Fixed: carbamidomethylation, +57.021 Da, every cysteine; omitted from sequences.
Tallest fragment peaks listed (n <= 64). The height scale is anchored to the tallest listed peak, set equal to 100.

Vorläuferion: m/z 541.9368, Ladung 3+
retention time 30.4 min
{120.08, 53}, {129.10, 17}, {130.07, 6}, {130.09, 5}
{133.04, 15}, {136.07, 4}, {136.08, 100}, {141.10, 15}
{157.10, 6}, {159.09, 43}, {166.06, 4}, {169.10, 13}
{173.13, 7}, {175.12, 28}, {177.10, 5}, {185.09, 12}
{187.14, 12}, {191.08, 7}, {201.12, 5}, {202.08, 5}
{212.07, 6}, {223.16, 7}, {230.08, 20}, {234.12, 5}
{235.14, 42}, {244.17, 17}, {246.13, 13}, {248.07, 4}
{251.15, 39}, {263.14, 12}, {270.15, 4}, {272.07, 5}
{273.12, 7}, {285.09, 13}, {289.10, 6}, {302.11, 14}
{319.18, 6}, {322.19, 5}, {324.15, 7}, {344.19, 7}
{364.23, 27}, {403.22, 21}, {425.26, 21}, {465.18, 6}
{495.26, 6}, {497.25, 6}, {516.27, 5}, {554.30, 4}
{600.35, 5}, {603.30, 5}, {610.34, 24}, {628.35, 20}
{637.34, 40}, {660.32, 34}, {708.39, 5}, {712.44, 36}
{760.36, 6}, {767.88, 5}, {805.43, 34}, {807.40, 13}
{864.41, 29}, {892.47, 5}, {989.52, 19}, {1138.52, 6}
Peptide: VYWDAPSPAPDHIR
Estimated confidence: 99%
Modifications: none
Formula: C75H106N20O21
Mass error: +2.7 ppm
Bonds covered: 8 of 13
Taxon: Mus musculus
Order not fixed by the main ion series: V1-Y2, W3-A5, P10-D11, H12-I13
Ions assigned: 175.12 [y1], 425.26 [y3], 637.34 [y5], 319.18 [y5²⁺], 708.39 [y6], 805.43 [y7], 403.22 [y7²⁺], 892.47 [y8], 989.52 [y9], 495.26 [y9²⁺], 263.14 [b2], 235.14 [a2], 465.18 [int(YWD)], 136.08 [imm. Y], 159.09 [imm. W]

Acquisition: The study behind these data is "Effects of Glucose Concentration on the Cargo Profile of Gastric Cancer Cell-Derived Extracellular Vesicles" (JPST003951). Source species: Mus musculus. The sample: strain: GAN-KP gastric cancer cells; material: extracellular vesicles from conditioned medium. Enzyme: trypsin. The mass spectrometer used for acquisition was Q Exactive.